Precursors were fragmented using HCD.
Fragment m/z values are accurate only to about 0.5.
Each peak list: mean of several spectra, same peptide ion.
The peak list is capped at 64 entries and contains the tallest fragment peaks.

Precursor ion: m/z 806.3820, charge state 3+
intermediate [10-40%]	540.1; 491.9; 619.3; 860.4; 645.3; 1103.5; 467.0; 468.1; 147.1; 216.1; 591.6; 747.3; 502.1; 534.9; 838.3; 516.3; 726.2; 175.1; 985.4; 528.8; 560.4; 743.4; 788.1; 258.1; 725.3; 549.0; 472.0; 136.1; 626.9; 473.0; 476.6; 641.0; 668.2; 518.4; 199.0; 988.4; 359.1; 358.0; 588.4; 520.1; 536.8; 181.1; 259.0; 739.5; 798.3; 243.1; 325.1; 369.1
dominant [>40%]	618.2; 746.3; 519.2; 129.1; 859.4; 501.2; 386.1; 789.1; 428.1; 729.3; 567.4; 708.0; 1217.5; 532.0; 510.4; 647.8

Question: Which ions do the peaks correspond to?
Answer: 147.1 [y1]; 519.2 [y4]; 618.2 [y5]; 746.3 [y6]; 859.4 [y7]; 988.4 [y8]; 1103.5 [y9]; 1217.5 [y10]; 386.1 [b3]; 243.1 [b4(2+)]; 743.4 [b6]; 985.4 [b8]; 536.8 [b9(2+)]; 369.1 [b3-NH3]; 725.3 [b6-H2O]; 358.0 [a3]; 129.1 [y1-H2O or b2(2+)]; 520.1 [y4+i]; 619.3 [y5+i]; 747.3 [y6+i]; 860.4 [y7+i]

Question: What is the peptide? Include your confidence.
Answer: QKEVEEIESQNDELQVDEQK
Est. probability: 99%
Not ruled out: -

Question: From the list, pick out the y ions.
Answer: y1, y4, y5, y6, y7, y8, y9 and y10.

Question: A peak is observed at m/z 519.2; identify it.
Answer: The ion y4 accounts for m/z 519.2: the last 4 residues (DEQK), charge 1+.